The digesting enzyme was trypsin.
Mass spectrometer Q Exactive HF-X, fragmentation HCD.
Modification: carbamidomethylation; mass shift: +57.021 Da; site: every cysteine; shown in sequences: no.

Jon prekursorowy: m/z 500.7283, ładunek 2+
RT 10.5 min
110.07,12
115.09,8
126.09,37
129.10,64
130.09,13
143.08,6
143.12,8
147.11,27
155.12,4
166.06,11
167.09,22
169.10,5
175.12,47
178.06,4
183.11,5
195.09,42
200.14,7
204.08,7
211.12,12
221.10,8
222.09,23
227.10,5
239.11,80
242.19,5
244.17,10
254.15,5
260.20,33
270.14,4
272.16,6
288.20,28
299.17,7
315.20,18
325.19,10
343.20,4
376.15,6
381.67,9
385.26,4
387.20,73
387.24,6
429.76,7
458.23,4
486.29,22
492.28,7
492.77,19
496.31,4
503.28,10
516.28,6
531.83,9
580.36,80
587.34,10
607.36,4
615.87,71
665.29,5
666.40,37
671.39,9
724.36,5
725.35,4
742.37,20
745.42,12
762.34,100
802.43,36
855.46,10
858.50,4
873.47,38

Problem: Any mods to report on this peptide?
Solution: Nope.

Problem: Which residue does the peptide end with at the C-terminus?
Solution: Arginine (R).

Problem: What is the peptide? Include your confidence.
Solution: THPYDPDR
How sure: 95%
Lower-ranked matches: none

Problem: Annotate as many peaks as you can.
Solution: y1 = 175.12; y3 = 387.20; y5 = 665.29; y6 = 762.34; y6^2+ = 381.67; b2 = 239.11; b2-H2O = 221.10; a2 = 211.12; int. PYD = 376.15; immonium H = 110.07
Likely also present: KASQTPELK, 2+, precursor 501.29. Ions: y1 = 147.11; b2 = 200.14; y2 = 260.20; y4 = 486.29; b5 = 516.28; y5 = 587.34; b7 = 742.37; y7 = 802.43; b8 = 855.46; y8 = 873.47